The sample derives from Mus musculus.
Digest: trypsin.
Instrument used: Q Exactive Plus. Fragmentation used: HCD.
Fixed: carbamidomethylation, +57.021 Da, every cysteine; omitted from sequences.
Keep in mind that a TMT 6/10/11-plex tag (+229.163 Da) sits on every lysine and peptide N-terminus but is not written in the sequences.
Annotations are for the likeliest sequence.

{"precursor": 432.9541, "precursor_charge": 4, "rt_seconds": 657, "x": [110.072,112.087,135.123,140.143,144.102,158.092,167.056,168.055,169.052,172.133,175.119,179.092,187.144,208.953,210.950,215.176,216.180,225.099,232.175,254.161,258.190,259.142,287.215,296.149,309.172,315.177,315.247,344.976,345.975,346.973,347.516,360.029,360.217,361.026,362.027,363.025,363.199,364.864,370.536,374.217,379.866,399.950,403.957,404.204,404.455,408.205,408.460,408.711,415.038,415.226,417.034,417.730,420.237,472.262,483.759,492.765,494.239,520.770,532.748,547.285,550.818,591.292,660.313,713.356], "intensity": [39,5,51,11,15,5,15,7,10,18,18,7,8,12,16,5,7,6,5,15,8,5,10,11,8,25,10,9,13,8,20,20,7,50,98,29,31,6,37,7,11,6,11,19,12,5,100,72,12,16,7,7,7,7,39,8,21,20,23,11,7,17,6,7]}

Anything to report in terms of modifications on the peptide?
Yes, specifically phosphorylation on S7.

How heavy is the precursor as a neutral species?
The value is 1727.787 Da, the product of (m/z − 1.00728) and 4.

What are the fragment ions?
  110.07 imm. H
  112.09 imm. R-NH3
  158.09 y1-NH3
  175.12 y1
  259.14 y2-NH3
  296.15 y5 2+
  363.20 y3
  374.22 b4 2+
  408.46 precursor-H3PO4 4+
  408.71 precursor-H3PO4 4+ M+1
  417.73 b5 2+
  494.24 y4
  520.77 b7-H3PO4 2+
  591.29 y5
  660.31 y6-H3PO4

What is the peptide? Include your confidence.
RHSHSHS[Phospho]PMSTR (fairly confident, 95%)

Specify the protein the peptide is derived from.
Transformer-2 protein homolog beta (Tra2b, P62996), residues 93 to 104.